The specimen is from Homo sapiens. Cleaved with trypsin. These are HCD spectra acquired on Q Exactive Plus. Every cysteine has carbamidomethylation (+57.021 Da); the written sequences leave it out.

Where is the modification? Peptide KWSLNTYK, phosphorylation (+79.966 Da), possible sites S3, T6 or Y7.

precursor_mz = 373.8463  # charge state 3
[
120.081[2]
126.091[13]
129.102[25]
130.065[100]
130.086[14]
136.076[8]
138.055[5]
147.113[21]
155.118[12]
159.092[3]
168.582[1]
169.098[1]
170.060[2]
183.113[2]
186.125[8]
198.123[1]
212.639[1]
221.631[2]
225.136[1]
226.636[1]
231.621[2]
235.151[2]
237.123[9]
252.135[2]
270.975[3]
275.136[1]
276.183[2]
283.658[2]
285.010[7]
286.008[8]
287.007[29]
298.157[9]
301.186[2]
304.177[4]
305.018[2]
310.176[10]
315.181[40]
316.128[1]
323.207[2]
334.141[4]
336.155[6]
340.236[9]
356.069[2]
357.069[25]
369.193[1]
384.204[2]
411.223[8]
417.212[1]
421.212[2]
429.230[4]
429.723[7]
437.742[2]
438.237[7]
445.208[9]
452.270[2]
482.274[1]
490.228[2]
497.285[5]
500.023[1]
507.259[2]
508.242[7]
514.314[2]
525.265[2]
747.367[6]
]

The modified site is S3, giving KWS[+79.9663]LNTYK. Looking at y(3) at 411.223 and y(4) at 525.265, the match is with S3, not with T6. For y(2) at 310.176, y(3) at 411.223 and y(4) at 525.265, S3 gives a match and placement on Y7 gives none.

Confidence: firm, 99%
Identified fragments: [(129.10, "y(1)-18"), (130.09, "y(1)-17"), (136.08, "immonium Y"), (147.11, "y(1)"), (159.09, "immonium W"), (298.16, "b(2)-17"), (310.18, "y(2)"), (315.18, "b(2)"), (384.20, "b(3)-98"), (411.22, "y(3)"), (497.29, "b(4)-98"), (507.26, "y(4)-18"), (508.24, "y(4)-17"), (525.27, "y(4)")]